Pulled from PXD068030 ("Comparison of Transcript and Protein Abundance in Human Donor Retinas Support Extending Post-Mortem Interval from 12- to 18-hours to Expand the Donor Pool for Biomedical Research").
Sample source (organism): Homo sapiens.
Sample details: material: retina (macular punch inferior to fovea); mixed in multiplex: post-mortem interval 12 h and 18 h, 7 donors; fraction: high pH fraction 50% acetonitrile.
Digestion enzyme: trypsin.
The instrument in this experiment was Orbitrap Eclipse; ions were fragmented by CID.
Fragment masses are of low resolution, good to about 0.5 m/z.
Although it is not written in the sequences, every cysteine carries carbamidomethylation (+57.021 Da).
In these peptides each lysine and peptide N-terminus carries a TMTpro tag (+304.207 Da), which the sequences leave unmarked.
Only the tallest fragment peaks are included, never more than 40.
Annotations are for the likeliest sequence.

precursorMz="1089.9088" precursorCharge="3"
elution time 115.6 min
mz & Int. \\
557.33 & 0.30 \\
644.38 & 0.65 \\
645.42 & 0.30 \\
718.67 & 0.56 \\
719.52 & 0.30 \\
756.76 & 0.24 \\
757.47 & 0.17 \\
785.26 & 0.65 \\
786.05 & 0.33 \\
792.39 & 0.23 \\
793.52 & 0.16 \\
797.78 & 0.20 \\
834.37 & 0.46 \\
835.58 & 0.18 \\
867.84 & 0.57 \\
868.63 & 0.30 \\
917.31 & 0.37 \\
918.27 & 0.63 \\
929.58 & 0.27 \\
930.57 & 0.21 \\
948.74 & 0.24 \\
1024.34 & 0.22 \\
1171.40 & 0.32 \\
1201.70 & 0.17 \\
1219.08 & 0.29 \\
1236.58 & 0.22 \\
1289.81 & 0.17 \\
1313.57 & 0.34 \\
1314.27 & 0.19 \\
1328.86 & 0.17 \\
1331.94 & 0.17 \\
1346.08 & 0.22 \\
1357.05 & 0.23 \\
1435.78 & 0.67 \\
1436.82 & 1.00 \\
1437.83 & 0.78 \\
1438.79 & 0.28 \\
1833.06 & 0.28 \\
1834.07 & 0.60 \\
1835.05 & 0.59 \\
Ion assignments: 557.33 -> y5, 644.38 -> y6 +S, 929.58 -> y9 +GEV, 1435.78 -> y13, 718.67 -> y13²⁺, 867.84 -> b13²⁺, 1833.06 -> b14 +V, 917.31 -> b14²⁺, 645.42 -> y6 13C
Top candidate: FIIGVYCGLTTGFVPM[Oxidation]YVGEVSPTALR
Confidence: toss-up, 60%